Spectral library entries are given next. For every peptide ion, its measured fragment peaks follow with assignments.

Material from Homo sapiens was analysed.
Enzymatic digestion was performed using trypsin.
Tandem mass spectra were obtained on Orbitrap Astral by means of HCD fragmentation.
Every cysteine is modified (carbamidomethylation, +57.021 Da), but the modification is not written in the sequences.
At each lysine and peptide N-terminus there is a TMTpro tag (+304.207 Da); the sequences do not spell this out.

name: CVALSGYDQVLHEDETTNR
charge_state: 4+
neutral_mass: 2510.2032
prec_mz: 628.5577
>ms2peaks
{110.0704, 17} "immonium H";{136.0749, 37} "immonium Y";{175.1193, 24} "y1";
{193.0956, 13} "internal GY-CO";{221.0916, 11} "internal GY";{230.1688, 11};
{244.0932, 13} "internal DQ";{251.1488, 10} "internal LH";{268.6608, 16};
{323.2256, 16};{360.1568, 12};{437.2503, 11} "a1";
{464.2493, 10};{465.2421, 67} "b1";{501.2159, 30} "y8²⁺";
{536.3173, 12} "a2";{564.3119, 79} "b2";{603.5831, 12};
{615.6708, 16};{616.3389, 17};{620.2970, 22} "y5";
{624.0508, 10} "parent-H2O⁴⁺";{635.3484, 100} "b3";{662.8183, 16};
{676.5258, 13};{720.4459, 10};{728.8422, 18} "y12²⁺";
{735.3241, 24} "y6";{810.8645, 17};{838.8730, 12} "y14²⁺";
{864.3657, 17} "y7";{882.3946, 20} "y15²⁺";{888.8606, 12};
{894.2292, 9};{902.4641, 10};{912.7767, 11};
{1001.4246, 58} "y8";{1114.5160, 48} "y9";{1213.5853, 13} "y10";
{1319.6095, 14}
How sure: 99%

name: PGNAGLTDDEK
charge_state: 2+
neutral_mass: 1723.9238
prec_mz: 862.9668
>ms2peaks
{230.1705, 58};{233.1814, 34};{305.2174, 67};
{451.3225, 56} "y1";{467.2128, 38};{545.3324, 29} "a3";
{549.8201, 37};{562.3491, 23} "y2-H2O";{573.3298, 48} "b3";
{580.3613, 31} "y2";{616.3714, 49} "a4";{644.3691, 79} "b4";
{657.2584, 27};{670.9411, 100};{684.3596, 32} "b5-NH3";
{695.3904, 90} "y3";{701.3883, 23} "b5";{738.3634, 22};
{747.7482, 22};{774.3799, 31};{814.4734, 51} "b6";
{834.4181, 49};{848.7745, 34};{854.4489, 34} "parent-NH3²⁺";
{903.4160, 27};{909.7783, 32};{915.5112, 51};
{1081.5686, 66} "y7";{1098.6052, 22};{1145.5736, 56} "b9";
{1274.6116, 24} "b10";{1291.6367, 22};{1312.6493, 25};
{1420.7399, 28};{1477.7483, 24};{1495.7809, 33};
{1565.8163, 26};{1567.8068, 39};{1569.8384, 50};
{1595.8463, 22}
How sure: 99%